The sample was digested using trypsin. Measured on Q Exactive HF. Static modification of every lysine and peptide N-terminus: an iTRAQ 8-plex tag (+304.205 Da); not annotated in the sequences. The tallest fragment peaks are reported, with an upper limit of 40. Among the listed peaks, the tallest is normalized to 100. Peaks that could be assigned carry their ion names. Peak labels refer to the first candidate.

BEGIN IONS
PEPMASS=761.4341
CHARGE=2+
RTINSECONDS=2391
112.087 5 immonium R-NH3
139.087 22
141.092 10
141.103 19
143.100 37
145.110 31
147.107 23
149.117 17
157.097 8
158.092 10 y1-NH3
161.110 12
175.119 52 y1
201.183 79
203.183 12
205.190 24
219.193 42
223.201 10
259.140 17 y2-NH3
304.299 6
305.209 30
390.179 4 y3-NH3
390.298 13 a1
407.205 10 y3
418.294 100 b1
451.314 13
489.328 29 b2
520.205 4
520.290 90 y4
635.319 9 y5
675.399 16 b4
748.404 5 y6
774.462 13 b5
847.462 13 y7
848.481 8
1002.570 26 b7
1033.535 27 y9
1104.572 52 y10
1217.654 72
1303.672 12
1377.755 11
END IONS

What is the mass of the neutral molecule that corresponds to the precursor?
Result 1520.854 Da; calc: (m/z − 1.00728) × 2.

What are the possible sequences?
LAGEVLDIMTR (prob. 99%)

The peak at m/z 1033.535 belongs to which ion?
For m/z 1033.535, the assignment is y9: the last 9 residues (GEVLDIMTR), charge 1+.

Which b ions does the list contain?
b1, b2, b4, b5 and b7.

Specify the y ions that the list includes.
y1, y3, y4, y5, y6, y7, y9 and y10.

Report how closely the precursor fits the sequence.
With a calculated m/z of 761.4342, the error comes to -0.2 ppm.